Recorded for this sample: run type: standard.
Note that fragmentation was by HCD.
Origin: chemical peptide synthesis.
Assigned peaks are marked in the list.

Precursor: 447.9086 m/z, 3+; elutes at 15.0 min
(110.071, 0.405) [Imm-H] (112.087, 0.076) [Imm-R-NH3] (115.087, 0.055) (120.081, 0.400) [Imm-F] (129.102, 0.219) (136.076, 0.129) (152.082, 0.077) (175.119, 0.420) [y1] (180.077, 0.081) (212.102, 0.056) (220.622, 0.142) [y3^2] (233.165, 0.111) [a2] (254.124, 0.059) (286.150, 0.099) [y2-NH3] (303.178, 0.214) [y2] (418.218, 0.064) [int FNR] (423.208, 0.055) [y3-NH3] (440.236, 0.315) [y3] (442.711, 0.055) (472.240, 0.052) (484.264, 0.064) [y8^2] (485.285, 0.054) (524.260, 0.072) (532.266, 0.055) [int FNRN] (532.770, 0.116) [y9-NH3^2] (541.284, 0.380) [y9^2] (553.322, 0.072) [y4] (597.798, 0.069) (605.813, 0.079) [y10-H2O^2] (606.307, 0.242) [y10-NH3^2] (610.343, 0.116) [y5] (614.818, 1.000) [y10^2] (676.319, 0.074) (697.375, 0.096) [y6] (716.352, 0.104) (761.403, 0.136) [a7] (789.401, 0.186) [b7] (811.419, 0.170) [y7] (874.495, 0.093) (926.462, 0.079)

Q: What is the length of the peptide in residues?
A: 11 residues.

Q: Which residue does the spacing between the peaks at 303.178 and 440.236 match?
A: Gap 137.058: histidine (H), residue mass 137.059.

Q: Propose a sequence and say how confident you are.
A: IFNRNSGLHQR
Estimated confidence: high, 99%

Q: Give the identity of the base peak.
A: The annotation at m/z 614.818 is y10^2, which stands for the last 10 residues (FNRNSGLHQR), charge 2+.

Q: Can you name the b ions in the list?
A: b7.